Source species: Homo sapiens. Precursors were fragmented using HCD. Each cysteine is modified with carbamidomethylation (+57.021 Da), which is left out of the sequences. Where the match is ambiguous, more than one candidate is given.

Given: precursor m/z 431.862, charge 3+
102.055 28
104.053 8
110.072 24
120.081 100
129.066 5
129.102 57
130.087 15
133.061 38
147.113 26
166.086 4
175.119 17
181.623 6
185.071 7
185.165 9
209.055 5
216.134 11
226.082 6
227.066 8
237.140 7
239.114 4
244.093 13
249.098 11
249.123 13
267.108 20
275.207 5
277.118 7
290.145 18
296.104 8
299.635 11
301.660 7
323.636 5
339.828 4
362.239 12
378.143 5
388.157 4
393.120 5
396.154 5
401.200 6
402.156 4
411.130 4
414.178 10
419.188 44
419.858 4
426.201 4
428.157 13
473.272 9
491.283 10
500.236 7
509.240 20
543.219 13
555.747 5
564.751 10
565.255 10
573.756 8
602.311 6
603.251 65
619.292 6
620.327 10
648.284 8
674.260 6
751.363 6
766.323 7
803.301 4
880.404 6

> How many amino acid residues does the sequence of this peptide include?
Its length is 10 residues.

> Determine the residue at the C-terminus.
K = lysine.

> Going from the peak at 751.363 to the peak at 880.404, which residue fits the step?
The gap amounts to 129.041; the matching residue is glutamate (E) at residue mass 129.043.

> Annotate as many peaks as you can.
147.113 = y1; 275.207 = y2; 362.239 = y3; 181.623 = y3^2; 491.283 = y4; 620.327 = y5; 751.363 = y6; 880.404 = y7; 509.240 = y8^2; 339.828 = y8^3; 573.756 = y9^2; 277.118 = b2; 414.178 = b3; 543.219 = b4; 674.260 = b5; 803.301 = b6; 402.156 = b6^2; 129.102 = y1-18; 130.087 = y1-17; 473.272 = y4-18; 237.140 = y4-18^2; 602.311 = y5-18; 301.660 = y5-18^2; 500.236 = y8-18^2; 564.751 = y9-18^2; 249.123 = a2; 216.134 = int SK; 239.114 = int EH-28; 249.098 = int EH-18; 267.108 = int EH; 378.143 = int EHE-18; 396.154 = int EHE; 102.055 = E immonium; 104.053 = M immonium; 110.072 = H immonium; 120.081 = F immonium; 565.255 = y9-18^2 M+1

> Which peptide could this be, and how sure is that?
FEHEMEESKK, 90%